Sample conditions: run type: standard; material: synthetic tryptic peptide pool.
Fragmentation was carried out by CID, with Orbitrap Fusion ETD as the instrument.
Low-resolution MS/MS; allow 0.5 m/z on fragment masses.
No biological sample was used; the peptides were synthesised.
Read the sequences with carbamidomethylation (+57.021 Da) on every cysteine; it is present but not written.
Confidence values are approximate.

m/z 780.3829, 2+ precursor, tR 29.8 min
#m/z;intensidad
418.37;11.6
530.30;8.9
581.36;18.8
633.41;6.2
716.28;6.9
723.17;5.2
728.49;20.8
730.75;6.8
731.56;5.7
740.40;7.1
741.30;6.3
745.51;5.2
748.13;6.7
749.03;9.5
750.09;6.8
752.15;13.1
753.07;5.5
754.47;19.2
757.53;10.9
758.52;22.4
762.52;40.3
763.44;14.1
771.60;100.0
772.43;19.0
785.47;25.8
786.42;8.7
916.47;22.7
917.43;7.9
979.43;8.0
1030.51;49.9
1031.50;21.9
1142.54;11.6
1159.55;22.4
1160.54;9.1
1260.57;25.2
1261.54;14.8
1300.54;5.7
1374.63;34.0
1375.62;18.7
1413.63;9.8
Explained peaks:
418.37	y4
581.36	y5
728.49	y6
785.47	y7
916.47	y8
1030.51	y9
1159.55	y10
1260.57	y11
1374.63	y12
752.15	y13 2+
530.30	b5
979.43	b9
1142.54	b10
1300.54	b12
1413.63	b13
771.60	prec-H2O 2+
786.42	y7 M+1
917.43	y8 M+1
1031.50	y9 M+1
1160.54	y10 M+1
1261.54	y11 M+1
1375.62	y12 M+1
Candidate: GKNTENMGFYGTLK, 99%
Modified residues: none
Calculated monoisotopic mass: 1558.7450 Da
Mass error: +4.0 ppm
Matched intensity: 70%
Bonds covered: 12 of 13
Observed mass: 1558.751 Da
Stretches of unproven order: G11-T12